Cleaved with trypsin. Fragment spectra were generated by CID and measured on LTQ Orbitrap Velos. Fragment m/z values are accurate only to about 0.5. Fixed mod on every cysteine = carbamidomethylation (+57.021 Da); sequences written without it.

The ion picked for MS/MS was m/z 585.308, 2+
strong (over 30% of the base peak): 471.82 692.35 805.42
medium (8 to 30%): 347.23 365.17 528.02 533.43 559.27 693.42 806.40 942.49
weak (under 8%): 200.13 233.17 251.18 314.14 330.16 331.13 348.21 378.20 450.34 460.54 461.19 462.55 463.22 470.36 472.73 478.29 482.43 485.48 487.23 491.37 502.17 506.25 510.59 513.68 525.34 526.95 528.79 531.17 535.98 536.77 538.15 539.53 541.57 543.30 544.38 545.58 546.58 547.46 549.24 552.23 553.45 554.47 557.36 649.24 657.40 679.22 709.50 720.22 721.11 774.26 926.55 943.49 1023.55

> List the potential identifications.
NLHLNSLCAK (confidence 0.99)

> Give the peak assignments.
m/z 378.20: y3
m/z 491.37: y4
m/z 692.35: y6
m/z 805.42: y7
m/z 942.49: y8
m/z 471.82: y8(2+)
m/z 365.17: b3
m/z 478.29: b4
m/z 679.22: b6
m/z 1023.55: b9
m/z 347.23: b3-H2O
m/z 461.19: b4-NH3
m/z 450.34: a4
m/z 693.42: y6 iso1
m/z 806.40: y7 iso1
m/z 943.49: y8 iso1

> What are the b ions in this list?
b3, b4, b6 and b9.